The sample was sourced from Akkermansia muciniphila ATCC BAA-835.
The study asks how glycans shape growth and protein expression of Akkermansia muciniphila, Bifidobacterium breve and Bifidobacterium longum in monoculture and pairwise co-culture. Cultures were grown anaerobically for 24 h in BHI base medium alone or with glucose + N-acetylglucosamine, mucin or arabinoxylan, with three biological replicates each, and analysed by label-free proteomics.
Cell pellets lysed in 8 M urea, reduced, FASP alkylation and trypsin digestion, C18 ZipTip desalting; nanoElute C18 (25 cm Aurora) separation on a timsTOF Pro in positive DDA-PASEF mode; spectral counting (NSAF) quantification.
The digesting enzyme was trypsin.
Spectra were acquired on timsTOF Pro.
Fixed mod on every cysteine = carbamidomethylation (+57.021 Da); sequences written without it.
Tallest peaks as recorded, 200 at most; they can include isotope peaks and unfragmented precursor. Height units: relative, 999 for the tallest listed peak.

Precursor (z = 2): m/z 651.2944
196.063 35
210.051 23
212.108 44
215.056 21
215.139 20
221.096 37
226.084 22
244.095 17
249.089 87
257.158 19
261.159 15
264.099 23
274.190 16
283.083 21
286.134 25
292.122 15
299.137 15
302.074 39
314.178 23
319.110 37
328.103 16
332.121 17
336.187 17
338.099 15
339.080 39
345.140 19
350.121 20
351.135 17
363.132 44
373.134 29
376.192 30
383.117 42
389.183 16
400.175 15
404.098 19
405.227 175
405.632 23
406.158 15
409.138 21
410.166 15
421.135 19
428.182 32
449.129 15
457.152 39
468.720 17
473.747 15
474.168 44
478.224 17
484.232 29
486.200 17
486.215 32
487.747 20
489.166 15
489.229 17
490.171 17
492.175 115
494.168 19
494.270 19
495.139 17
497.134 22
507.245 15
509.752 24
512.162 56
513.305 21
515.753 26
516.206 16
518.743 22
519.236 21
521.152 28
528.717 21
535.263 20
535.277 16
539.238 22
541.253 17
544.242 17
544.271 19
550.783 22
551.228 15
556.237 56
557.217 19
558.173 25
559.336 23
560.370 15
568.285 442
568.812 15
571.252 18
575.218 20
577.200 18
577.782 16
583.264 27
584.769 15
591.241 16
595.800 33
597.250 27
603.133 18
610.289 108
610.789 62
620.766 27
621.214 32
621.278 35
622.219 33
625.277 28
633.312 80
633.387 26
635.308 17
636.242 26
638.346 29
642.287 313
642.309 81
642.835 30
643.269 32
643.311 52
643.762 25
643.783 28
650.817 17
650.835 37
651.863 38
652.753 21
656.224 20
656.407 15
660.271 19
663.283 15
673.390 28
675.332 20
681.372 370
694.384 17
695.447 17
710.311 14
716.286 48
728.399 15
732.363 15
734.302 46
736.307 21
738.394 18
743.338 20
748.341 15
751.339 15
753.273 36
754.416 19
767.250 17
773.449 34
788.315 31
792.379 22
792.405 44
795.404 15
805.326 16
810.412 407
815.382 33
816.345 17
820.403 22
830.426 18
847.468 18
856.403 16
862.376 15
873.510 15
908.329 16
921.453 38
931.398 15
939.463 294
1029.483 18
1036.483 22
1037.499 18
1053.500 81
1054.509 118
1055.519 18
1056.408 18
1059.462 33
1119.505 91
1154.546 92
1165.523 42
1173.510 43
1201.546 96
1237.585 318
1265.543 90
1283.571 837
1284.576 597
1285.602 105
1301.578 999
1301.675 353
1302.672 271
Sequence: M[Oxidation]TNEELYMVR
Conf.: very strong, 99%
PTMs: oxidation on M1
Calculated mass: 1300.5792 Da
Share of listed intensity explained: 38%
Backbone bonds with an ion: 8 of 9
Protein: Ferredoxin (Amuc_1611, B2ULY7)
Position in protein: 340-349
Annotated peaks: 1301.578 p, 568.285 y4, 810.412 y6, 681.372 y5, 642.287 p-18^2, 939.463 y7, 405.227 y3, 492.175 b4, 1154.546 y9, 249.089 b2, 1053.500 y8, 716.286 b6-18, 734.302 b6, 363.132 b3, 792.405 y6-18, 474.168 b4-18, 921.453 y7-18, 221.096 a2, 621.214 b5, 486.215 int. NEEL, 373.134 int. NEE, 518.743 y8-17^2, 1036.483 y8-17, 345.140 int. TNE, 257.158 y2-17, 557.217 b5-64, 577.782 y9^2, 274.190 y2, 299.137 b3-64